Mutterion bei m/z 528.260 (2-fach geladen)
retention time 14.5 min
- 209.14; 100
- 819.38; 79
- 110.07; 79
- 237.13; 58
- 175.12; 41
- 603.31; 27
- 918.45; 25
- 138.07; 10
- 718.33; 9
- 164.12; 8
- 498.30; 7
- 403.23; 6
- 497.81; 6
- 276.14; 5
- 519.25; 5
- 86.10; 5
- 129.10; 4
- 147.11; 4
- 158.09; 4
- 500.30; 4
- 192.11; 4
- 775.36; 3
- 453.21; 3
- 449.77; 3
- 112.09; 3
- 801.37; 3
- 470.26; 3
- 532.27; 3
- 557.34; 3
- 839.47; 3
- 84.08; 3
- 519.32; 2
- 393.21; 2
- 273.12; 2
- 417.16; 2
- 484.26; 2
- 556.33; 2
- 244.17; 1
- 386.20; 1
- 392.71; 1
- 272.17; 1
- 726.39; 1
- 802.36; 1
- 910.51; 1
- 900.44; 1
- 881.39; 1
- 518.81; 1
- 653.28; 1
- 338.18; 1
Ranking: {"HVTDAELDR": "99%"}
Modifications: none; Elemental formula: C43H70N14O17; Backbone bonds with an ion: 7 of 8; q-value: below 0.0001; Source protein: Probable oxidoreductase (FRAAL3850, Q0RJ22); Residues: 225-233; Taxon: Frankia alni; Measured neutral mass: 1054.505 Da; Order not fixed by the main ion series: L7-D8
What each peak is: 86.10: immonium L/I, 110.07: immonium H, 112.09: immonium R-NH3, 158.09: y1-NH3, 175.12: y1, 209.14: a2, 237.13: b2, 273.12: y2-NH3, 338.18: b3, 386.20: y3-NH3, 403.23: y3, 417.16: int. TDAE, 453.21: b4, 519.25: prec-H2O²⁺, 532.27: y4, 603.31: y5, 653.28: b6, 718.33: y6, 801.37: y7-H2O, 802.36: y7-NH3, 819.38: y7, 881.39: b8, 900.44: y8-H2O, 918.45: y8

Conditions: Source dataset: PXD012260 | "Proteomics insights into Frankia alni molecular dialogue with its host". The sample is from Frankia alni ACN14a. Sample conditions: strain: ACN14a. The proteins had been digested by trypsin. Data acquired on Q Exactive.